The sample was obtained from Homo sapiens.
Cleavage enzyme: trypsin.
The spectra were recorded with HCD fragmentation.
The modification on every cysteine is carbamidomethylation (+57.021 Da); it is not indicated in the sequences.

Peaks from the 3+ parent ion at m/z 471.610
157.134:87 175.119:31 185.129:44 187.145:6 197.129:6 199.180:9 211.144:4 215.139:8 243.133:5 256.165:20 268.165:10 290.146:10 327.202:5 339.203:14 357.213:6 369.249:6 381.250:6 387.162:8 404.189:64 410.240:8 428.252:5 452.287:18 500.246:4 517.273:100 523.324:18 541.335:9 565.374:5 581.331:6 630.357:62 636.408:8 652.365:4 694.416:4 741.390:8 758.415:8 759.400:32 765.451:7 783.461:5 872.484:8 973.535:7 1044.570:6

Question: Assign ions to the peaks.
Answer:
  175.12 y1 +R
  290.15 y2 +D
  404.19 y3 +N
  517.27 y4 +I
  630.36 y5 +I
  759.40 y6 +Q(deam)
  872.48 y7 +L
  973.54 y8 +T
  1044.57 y9 +A
  185.13 b2 +AI
  256.17 b3 +A
  369.25 b4 +L
  541.34 b6 +AT
  783.46 b8 +LQ(deam)
  387.16 y3-NH3
  500.25 y4-NH3
  741.39 y6-H2O
  523.32 b6-H2O
  636.41 b7-H2O
  765.45 b8-H2O
  157.13 a2
  187.15 int TL-CO
  197.13 int TL-H2O
  215.14 int TL
  243.13 int LQ(deam)
  357.21 int ALAT

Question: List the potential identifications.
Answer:
#1 AIALATLQ(deam)IINDR - 99%

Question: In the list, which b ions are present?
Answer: b2, b3, b4, b6 and b8.